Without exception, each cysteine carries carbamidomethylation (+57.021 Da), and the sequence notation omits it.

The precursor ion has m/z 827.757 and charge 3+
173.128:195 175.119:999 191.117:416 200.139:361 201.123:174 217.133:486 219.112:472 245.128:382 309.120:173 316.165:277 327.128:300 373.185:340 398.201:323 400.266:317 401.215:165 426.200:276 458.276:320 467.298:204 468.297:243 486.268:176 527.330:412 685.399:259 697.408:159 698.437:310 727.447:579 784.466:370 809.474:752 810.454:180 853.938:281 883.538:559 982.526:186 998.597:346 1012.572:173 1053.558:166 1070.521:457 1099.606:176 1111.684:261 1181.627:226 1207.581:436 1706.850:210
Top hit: AFAPFAGIPGVFVHGSNDVAAPSPR
Certainty: 90%
Modifications: none | Chemical formula: C115H169N31O31 | Calculated mass: 2480.2601 Da | Share of listed intensity explained: 36% | Bond coverage: 6 of 24 | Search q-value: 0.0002
Fragment ions:
173.128 195 n/a
175.119 999 y1
191.117 416 a2
200.139 361 n/a
201.123 174 n/a
217.133 486 n/a
219.112 472 b2
245.128 382 n/a
309.120 173 n/a
316.165 277 int(FAP)
327.128 300 n/a
373.185 340 int(PFAG)
398.201 323 y8-NH3²⁺
400.266 317 n/a
401.215 165 int(PGVF)
426.200 276 n/a
458.276 320 n/a
467.298 204 n/a
468.297 243 n/a
486.268 176 int(PFAGI)
527.330 412 n/a
685.399 259 n/a
697.408 159 y7
698.437 310 n/a
727.447 579 n/a
784.466 370 n/a
809.474 752 n/a
810.454 180 n/a
853.938 281 y17²⁺
883.538 559 n/a
982.526 186 n/a
998.597 346 n/a
1012.572 173 n/a
1053.558 166 n/a
1070.521 457 y11
1099.606 176 n/a
1111.684 261 n/a
1181.627 226 n/a
1207.581 436 y12
1706.850 210 y17

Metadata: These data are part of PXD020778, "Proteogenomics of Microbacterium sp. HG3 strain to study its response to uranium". Organism of origin: Microbacterium sp. The sample: strain: HG3. Digestion of the proteins employed trypsin. The instrument used was Q Exactive HF.